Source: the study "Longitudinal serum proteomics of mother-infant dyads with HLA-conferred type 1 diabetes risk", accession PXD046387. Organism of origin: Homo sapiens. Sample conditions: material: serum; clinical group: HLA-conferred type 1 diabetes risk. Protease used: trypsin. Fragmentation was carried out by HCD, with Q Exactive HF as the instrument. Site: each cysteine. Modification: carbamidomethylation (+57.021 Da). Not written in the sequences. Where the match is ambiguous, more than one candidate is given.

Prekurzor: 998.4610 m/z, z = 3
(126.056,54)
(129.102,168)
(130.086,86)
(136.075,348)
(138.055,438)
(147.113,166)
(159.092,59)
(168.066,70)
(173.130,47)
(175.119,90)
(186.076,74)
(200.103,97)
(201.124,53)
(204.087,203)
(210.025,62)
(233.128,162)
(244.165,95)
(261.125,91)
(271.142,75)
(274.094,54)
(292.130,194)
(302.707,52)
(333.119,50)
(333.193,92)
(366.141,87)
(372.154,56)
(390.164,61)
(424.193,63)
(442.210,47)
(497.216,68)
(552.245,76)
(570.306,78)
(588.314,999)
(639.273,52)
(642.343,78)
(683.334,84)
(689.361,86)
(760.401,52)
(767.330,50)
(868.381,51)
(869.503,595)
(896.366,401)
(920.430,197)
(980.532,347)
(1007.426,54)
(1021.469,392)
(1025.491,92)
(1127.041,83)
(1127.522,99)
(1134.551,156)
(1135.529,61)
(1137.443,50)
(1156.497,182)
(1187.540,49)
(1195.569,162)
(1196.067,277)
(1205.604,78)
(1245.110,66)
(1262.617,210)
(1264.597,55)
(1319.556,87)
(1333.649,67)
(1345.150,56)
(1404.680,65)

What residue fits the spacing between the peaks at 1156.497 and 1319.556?
A residue mass of 163.063, that of tyrosine (Y), matches the observed gap of 163.059.

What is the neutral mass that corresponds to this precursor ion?
Computed: 2992.361 Da. Method: (m/z − 1.00728) × 3.

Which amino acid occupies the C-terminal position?
Lysine (K)

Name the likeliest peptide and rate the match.
VQNHCQEPYYQAAAAGALTCATPGTWK
Chance of being right: 0.99
Runners-up: nothing close

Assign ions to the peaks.
y1 = 147.113; y2 = 333.193; y5 = 588.314; y6 = 689.361; y7 = 760.401; y8 = 920.430; y9 = 1021.469; y10 = 1134.551; y11 = 1205.604; y12 = 1262.617; y13 = 1333.649; y14 = 1404.680; b5 = 639.273; b6 = 767.330; b7 = 896.366; b8^2 = 497.216; b9 = 1156.497; b10 = 1319.556; y1-H2O = 129.102; y1-NH3 = 130.086; y5-H2O = 570.306; internal-QA = 200.103; internal-PY-CO = 233.128; internal-PY = 261.125; internal-QAA = 271.142; internal-YQ = 292.130; internal-EPY-H2O = 372.154; internal-EPY = 390.164; internal-PGTW = 442.210; internal-PYYQ = 552.245; Y immonium = 136.075; W immonium = 159.092

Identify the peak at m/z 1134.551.
Assignment for m/z 1134.551: y10, i.e. the last 10 residues (LTCATPGTWK), charge 1+.

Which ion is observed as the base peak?
At m/z 588.314 the ion is y5, which denotes the last 5 residues (PGTWK), charge 1+.

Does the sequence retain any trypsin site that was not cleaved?
None were missed.